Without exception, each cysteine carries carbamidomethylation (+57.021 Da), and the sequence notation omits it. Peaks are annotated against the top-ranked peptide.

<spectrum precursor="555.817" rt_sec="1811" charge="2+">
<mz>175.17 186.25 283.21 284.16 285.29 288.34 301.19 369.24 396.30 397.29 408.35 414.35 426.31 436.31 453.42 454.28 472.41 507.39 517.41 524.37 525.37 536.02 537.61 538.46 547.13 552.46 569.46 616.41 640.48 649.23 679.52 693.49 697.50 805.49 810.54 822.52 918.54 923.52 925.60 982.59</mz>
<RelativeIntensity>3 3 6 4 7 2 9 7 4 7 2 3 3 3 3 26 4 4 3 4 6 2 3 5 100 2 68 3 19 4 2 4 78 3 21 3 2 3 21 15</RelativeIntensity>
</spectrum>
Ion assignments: y1 (175.17), y2 (288.34), y4 (472.41), y5 (569.46), y5²⁺ (285.29), y6 (640.48), y7 (697.50), y8 (810.54), y9 (925.60), y10 (982.59), b2 (186.25), b3 (301.19), b4 (414.35), y5-NH3 (552.46), y7-H2O (679.52), b3-H2O (283.21), b4-H2O (396.30), b4-NH3 (397.29), b5-H2O (453.42), b6-H2O (524.37), b6-NH3 (525.37), b8-NH3 (693.49), b9-H2O (805.49), b10-H2O (918.54), b5-NH3 or y4-H2O (454.28), precursor-H2O²⁺ (547.13)
Peptide candidates:
1) QGDLGAPAIIR | almost certain, 99%
Modifications: none; Monoisotopic mass: 1109.6193 Da; Intensity explained: 90%; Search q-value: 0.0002; Precursor neutral mass: 1109.619 Da; Residues whose order the peaks leave open: A8-I9

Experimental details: The sample: run type: fraction series; organism: Candidatus Nanohaloarchaeum antarcticus with Halorubrum lacusprofundi (enrichment co-culture); material: cells (whole cell protein extract); extract: SDS-PAGE gel slice, in-gel trypsin digest; fraction: gel slice 52-95 kDa. Peptides were generated by digestion with trypsin. The mass spectrometer was Orbitrap Fusion Lumos. Expect fragment mass errors of up to 0.5 m/z.